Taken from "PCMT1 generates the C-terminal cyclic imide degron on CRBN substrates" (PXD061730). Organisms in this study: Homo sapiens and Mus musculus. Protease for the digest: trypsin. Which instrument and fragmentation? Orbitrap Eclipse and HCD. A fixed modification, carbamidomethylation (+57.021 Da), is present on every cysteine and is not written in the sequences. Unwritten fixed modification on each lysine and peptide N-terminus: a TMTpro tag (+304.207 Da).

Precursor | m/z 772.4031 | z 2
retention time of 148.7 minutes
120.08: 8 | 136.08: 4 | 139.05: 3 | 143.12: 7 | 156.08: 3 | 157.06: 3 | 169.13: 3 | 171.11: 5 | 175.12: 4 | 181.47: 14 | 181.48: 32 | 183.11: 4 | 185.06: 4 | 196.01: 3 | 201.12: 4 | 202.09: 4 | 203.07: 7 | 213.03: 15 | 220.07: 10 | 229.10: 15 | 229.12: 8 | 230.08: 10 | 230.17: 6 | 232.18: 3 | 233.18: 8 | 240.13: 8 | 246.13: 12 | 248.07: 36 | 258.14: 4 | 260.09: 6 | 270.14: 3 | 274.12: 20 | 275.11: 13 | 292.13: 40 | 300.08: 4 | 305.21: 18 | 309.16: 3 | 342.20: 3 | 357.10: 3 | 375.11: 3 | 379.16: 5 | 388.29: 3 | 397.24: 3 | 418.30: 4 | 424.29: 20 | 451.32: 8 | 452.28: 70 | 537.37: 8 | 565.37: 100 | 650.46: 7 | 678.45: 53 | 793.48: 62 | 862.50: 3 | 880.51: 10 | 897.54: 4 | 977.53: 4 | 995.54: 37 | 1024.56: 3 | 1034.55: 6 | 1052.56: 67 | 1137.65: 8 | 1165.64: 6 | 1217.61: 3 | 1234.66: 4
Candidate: FLLDSDGLSCL [high]
Modified residues: only the fixed ones
Elemental formula: C62[13C]7H111N13[15N]2O22S
Theoretical neutral mass: 1542.7924 Da
Precursor mass error: -0.5 ppm
Matched intensity: 78%
Bond coverage: 9 of 10
From protein: Large ribosomal subunit protein mL46 (Mrpl46, Q9EQI8)
Protein positions: 273-283
Protein's organism: Mus musculus
Order taken from the database: C10-L11
Fragment ions: 120.08 -> imm F, 143.12 -> internal GL-CO, 171.11 -> internal GL, 183.11 -> internal LS-H2O, 185.06 -> internal DS-H2O, 201.12 -> internal LS, 203.07 -> internal DS, 220.07 -> internal SC-CO, 229.12 -> internal LD, 240.13 -> internal GLS-H2O, 248.07 -> internal SC, 258.14 -> internal GLS, 260.09 -> internal SDG, 274.12 -> y2-H2O, 292.13 -> y2, 305.21 -> whole tag, 342.20 -> internal LLD, 375.11 -> internal DSDG, 379.16 -> y3, 424.29 -> a1, 452.28 -> b1, 537.37 -> a2, 565.37 -> b2, 650.46 -> a3, 678.45 -> b3, 793.48 -> b4, 862.50 -> b5-H2O, 880.51 -> b5, 977.53 -> b6-H2O, 995.54 -> b6, 1024.56 -> a7, 1034.55 -> b7-H2O, 1052.56 -> b7, 1137.65 -> a8, 1165.64 -> b8, 1234.66 -> b9-H2O